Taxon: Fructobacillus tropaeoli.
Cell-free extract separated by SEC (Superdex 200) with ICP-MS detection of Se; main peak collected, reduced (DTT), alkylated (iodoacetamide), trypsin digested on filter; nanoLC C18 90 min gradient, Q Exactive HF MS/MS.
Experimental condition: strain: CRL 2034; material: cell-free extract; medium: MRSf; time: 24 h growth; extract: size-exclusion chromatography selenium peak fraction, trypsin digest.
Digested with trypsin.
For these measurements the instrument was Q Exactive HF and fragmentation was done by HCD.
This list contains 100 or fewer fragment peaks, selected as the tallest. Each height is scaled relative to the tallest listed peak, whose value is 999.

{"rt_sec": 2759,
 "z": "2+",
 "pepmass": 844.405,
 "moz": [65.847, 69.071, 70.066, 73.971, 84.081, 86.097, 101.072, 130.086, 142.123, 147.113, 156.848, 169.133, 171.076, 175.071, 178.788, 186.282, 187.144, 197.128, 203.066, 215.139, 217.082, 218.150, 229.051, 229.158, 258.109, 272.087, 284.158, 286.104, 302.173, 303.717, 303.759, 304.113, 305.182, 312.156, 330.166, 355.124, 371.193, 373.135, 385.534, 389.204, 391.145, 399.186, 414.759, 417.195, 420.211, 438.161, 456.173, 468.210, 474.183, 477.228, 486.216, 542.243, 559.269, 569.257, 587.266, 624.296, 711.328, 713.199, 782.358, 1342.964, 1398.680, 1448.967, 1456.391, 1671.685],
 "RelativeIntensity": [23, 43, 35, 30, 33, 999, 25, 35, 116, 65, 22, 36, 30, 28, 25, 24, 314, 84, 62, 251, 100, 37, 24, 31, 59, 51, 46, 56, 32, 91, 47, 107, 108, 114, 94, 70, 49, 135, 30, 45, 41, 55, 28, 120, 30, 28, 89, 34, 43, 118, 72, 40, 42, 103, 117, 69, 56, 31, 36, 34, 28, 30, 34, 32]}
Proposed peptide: ITDSSTISTASFGDSAK (very high)
Intensity explained: 67% | Bond coverage: 11 of 16 | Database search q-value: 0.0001 | Observed mass: 1686.795 Da | Stretches of unproven order: I1-T2, S5-T9
Fragment matches:
147.113,y1
218.150,y2
305.182,y3
420.211,y4
477.228,y5
624.296,y6
711.328,y7
782.358,y8
215.139,b2
330.166,b3
417.195,b4
130.086,y1-NH3
197.128,b2-H2O
312.156,b3-H2O
399.186,b4-H2O
486.216,b5-H2O
587.266,b6-H2O
187.144,a2
302.173,a3
389.204,a4
175.071,internal SS
203.066,internal DS
217.082,internal TD
286.104,internal TDS-H2O
304.113,internal TDS
391.145,internal TDSS
84.081,immonium K-NH3
86.097,immonium L/I